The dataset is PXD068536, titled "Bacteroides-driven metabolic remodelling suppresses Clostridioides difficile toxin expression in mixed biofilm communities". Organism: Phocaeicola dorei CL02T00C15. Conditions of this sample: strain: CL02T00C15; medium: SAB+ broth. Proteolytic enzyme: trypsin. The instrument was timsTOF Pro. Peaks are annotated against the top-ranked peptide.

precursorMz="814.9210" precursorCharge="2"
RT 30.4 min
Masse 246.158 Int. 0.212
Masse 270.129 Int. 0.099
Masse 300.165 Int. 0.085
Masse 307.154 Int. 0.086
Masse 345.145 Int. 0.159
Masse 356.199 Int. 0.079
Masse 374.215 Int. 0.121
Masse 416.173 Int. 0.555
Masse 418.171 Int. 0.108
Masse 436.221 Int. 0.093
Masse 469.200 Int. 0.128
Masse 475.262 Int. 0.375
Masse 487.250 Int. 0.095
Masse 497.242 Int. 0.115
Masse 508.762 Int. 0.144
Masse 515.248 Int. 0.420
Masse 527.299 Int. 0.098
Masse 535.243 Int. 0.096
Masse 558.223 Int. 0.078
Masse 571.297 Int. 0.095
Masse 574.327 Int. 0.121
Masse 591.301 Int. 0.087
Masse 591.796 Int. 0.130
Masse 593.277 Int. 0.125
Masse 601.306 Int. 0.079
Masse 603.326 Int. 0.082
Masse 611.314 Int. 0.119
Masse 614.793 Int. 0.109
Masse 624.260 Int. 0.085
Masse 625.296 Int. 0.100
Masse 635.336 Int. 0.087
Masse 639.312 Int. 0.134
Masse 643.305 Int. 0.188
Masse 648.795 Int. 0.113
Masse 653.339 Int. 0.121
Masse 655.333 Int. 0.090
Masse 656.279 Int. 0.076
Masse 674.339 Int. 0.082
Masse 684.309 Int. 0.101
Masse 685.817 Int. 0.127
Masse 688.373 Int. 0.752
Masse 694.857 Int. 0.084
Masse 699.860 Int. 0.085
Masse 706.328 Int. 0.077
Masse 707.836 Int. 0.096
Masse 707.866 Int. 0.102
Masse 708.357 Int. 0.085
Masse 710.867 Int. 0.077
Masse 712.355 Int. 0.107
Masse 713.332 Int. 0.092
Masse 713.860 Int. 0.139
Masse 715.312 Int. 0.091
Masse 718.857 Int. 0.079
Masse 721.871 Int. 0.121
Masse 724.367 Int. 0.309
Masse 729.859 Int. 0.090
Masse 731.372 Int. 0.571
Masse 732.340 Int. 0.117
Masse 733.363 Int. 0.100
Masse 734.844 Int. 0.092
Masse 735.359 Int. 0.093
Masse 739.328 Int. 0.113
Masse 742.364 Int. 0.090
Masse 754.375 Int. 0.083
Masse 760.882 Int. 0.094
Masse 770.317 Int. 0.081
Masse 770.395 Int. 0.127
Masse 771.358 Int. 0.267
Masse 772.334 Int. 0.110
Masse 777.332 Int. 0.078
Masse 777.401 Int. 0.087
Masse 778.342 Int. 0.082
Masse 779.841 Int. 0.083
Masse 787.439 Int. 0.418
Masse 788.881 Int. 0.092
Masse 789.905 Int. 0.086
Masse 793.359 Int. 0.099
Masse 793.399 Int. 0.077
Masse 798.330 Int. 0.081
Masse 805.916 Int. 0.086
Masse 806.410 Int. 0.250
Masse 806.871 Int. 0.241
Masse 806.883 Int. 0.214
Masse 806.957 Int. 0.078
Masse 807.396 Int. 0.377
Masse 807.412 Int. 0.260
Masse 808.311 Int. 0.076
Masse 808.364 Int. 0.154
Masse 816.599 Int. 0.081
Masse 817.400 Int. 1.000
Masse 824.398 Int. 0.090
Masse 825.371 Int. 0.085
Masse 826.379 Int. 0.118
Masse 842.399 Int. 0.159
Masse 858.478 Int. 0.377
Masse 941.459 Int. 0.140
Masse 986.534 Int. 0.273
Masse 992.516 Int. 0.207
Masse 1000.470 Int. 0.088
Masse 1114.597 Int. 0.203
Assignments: 246.158 is y2; 374.215 is y3; 475.262 is y4; 574.327 is y5; 688.373 is y6; 787.439 is y7; 858.478 is y8; 986.534 is y9; 1114.597 is y10; 345.145 is b3; 416.173 is b4; 515.248 is b5; 643.305 is b6; 771.358 is b7; 842.399 is b8; 941.459 is b9; 497.242 is b5-H2O; 625.296 is b6-H2O; 824.398 is b8-H2O; 825.371 is b8-NH3; 487.250 is a5; 805.916 is prec-H2O 2+; 806.410 is prec-NH3 2+
Candidate peptides: {"SQEAVQQAVNVTQAR": "very strong, 99%"}
Chemical formula: C66H113N23O25
Theoretical neutral mass: 1627.8278 Da
Precursor error: -0.2 ppm
Explained intensity: 36%
Protein match: Chaperone protein ClpB (clpB, A0A0K2HNB9)
Organism: Phocaeicola dorei
Order taken from the database: S1-E3, A14-R15